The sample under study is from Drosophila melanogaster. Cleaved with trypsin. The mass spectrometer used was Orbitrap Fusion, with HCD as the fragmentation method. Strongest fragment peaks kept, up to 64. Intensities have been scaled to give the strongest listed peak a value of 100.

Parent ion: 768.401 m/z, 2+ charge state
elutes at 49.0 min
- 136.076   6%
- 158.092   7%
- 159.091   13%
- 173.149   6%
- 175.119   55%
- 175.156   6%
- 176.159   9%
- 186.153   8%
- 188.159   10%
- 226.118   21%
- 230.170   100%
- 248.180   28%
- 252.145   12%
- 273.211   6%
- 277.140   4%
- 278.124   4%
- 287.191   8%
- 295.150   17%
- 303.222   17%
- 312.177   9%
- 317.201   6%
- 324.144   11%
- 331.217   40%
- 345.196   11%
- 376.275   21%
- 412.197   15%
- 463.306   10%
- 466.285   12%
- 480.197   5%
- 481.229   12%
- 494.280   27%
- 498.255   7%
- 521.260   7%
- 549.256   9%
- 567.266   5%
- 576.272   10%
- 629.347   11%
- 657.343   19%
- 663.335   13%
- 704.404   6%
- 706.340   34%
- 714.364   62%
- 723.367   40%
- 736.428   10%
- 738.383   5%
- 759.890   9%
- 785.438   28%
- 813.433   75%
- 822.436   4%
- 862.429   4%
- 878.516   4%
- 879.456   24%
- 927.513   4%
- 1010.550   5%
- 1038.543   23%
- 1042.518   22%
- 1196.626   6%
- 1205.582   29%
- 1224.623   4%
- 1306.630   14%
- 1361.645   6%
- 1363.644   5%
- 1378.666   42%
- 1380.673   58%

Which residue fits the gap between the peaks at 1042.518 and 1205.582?
The separation is 163.064, consistent with tyrosine (Y) at residue mass 163.063.

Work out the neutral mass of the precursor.
With 1.00728 as the proton mass, (m/z − 1.00728) × 2 = 1534.787 Da.

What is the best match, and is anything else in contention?
[TMT6plex]-TYYGVPQWHR
Probability: 99%
Next best: n/a

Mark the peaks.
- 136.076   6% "imm. Y"
- 158.092   7% "y1-NH3"
- 159.091   13% "imm. W"
- 173.149   6% "?"
- 175.119   55% "y1"
- 175.156   6% "?"
- 176.159   9% "?"
- 186.153   8% "?"
- 188.159   10% "?"
- 226.118   21% "internal PQ"
- 230.170   100% "tag ion"
- 248.180   28% "?"
- 252.145   12% "?"
- 273.211   6% "?"
- 277.140   4% "?"
- 278.124   4% "?"
- 287.191   8% "?"
- 295.150   17% "y2-NH3"
- 303.222   17% "a1"
- 312.177   9% "y2"
- 317.201   6% "?"
- 324.144   11% "internal WH"
- 331.217   40% "b1"
- 345.196   11% "?"
- 376.275   21% "?"
- 412.197   15% "internal PQW"
- 463.306   10% "?"
- 466.285   12% "a2"
- 480.197   5% "?"
- 481.229   12% "y3-NH3"
- 494.280   27% "b2"
- 498.255   7% "y3"
- 521.260   7% "?"
- 549.256   9% "internal PQWH"
- 567.266   5% "?"
- 576.272   10% "?"
- 629.347   11% "a3"
- 657.343   19% "b3"
- 663.335   13% "?"
- 704.404   6% "?"
- 706.340   34% "y5-NH3"
- 714.364   62% "b4"
- 723.367   40% "y5"
- 736.428   10% "?"
- 738.383   5% "?"
- 759.890   9% "p-NH3²⁺"
- 785.438   28% "a5"
- 813.433   75% "b5"
- 822.436   4% "y6"
- 862.429   4% "y7-NH3"
- 878.516   4% "?"
- 879.456   24% "y7"
- 927.513   4% "?"
- 1010.550   5% "a7"
- 1038.543   23% "b7"
- 1042.518   22% "y8"
- 1196.626   6% "a8"
- 1205.582   29% "y9"
- 1224.623   4% "b8"
- 1306.630   14% "?"
- 1361.645   6% "?"
- 1363.644   5% "?"
- 1378.666   42% "?"
- 1380.673   58% "?"